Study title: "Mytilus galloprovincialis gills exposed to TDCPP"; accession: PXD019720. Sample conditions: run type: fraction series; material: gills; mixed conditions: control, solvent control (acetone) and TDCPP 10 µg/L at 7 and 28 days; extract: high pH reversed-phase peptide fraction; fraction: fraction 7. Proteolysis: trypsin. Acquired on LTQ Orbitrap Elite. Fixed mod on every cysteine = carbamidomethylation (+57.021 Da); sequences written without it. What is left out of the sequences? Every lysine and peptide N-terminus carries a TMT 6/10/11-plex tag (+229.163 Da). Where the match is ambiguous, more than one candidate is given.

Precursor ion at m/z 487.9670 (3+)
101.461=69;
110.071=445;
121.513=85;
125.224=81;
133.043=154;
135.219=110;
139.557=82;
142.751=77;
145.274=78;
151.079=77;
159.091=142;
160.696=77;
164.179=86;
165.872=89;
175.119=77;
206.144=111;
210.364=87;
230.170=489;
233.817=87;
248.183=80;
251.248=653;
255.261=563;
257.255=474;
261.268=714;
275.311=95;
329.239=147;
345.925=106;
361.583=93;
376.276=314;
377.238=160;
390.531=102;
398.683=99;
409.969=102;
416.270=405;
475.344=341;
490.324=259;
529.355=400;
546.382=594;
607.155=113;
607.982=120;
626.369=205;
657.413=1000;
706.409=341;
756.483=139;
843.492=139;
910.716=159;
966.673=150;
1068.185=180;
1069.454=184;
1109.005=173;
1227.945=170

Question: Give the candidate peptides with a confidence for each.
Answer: {"VSLQVCAVK": "99%"}

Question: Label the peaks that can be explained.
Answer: 376.276 = y1+ | 475.344 = y2+ | 546.382 = y3+ | 706.409 = y4+ | 329.239 = b1+ | 416.270 = b2+ | 529.355 = b3+ | 657.413 = b4+ | 756.483 = b5+ | 133.043 = imm. C(cam) | 230.170 = intact tag

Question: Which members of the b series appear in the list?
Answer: b1, b2, b3, b4 and b5.